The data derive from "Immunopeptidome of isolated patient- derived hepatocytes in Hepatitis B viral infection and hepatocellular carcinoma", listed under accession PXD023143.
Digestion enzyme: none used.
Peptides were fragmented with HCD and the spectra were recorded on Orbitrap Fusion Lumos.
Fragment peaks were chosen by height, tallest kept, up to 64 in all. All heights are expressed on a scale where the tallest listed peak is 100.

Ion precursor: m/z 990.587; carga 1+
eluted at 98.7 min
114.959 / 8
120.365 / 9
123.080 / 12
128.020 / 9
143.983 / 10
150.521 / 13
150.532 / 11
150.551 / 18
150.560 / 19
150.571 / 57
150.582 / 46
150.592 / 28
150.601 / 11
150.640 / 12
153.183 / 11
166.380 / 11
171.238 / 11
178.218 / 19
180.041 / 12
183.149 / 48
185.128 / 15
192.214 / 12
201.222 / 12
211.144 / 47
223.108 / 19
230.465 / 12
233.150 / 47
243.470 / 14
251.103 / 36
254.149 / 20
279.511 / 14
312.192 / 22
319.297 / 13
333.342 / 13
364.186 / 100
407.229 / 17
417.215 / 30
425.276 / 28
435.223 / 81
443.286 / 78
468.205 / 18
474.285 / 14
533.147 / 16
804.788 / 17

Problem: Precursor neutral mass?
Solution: 989.580 Da, from (m/z − 1.00728) × 1.

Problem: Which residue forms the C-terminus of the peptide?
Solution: Leucine or isoleucine [L/I].

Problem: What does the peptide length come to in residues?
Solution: Peptide length = 9 residues.

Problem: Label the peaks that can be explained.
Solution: {"223.108": "a2+", "233.150": "y2+", "251.103": "b2+", "312.192": "internal PLT", "364.186": "b3+", "407.229": "a4+", "417.215": "b4-H2O+", "425.276": "y4-H2O+", "435.223": "b4+", "443.286": "y4+"}

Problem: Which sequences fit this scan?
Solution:
* SYIALPLTL 0.99

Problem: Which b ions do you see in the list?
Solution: b2, b3 and b4.